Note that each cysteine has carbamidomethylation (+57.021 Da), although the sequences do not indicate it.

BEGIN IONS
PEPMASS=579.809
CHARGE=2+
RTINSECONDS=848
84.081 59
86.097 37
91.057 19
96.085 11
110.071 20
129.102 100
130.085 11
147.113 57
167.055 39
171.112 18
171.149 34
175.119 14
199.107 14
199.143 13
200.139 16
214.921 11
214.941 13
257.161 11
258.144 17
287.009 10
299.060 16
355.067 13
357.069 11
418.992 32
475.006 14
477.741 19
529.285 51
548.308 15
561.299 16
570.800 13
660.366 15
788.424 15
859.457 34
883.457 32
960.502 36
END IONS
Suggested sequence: TPTAQVNQTAK, 99%
Chemical formula: C48H83N15O18
Intensity explained: 53%
Order not fixed by the main ion series: N7-A10
Explained peaks:
129.102 → y1-H2O
84.081 → immonium K-NH3
147.113 → y1
529.285 → y10++
960.502 → y9
859.457 → y8
171.112 → a2
561.299 → y5
200.139 → y2-H2O
660.366 → y6
788.424 → y7
199.107 → b2
570.800 → p-H2O++
130.085 → y1-NH3

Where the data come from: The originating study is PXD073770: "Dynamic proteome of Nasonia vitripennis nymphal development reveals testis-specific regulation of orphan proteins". Taxonomy: Nasonia vitripennis. Digestion protease: trypsin. The instrument used was Q Exactive HF.